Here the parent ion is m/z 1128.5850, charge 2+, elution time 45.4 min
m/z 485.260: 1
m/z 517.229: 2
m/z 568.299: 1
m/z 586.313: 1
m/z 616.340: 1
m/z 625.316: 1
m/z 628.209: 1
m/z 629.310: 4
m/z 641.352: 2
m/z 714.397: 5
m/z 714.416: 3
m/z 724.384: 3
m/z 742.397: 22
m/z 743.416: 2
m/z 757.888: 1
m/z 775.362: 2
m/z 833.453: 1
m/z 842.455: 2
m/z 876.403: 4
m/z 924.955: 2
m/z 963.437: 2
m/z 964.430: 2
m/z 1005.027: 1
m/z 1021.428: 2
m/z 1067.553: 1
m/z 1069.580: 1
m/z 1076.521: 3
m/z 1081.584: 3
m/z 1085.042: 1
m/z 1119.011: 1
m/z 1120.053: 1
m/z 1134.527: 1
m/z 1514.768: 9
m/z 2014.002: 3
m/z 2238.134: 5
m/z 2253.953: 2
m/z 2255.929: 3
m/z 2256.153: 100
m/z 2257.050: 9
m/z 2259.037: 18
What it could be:
1. IEELTGVPIDIISTGPDRTET, strong
Precursor mass error: +1.0 ppm | Observed mass: 2255.155 Da | Order taken from the database: I1-L4, G6-V7, P8-D10, G15-T21
Fragment assignments: {"y7": 775.362, "y8": 876.403, "y9": 963.437, "y10": 1076.521, "y14": 1514.768, "y14++": 757.888, "b4": 485.260, "b5": 586.313, "b7": 742.397, "b10": 1067.553, "b5-H2O": 568.299, "b6-H2O": 625.316, "b7-H2O": 724.384, "prec": 2256.153}

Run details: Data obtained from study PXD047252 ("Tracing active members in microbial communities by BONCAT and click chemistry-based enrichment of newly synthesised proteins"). Species listed for the study: Saccharomyces cerevisiae and Escherichia coli str. K-12 substr. W3110. Sample details: extract: newly synthesised protein eluate (amino acid-blocked streptavidin beads). The protease here was trypsin. Instrument: Bruker Daltonics timsTOF series.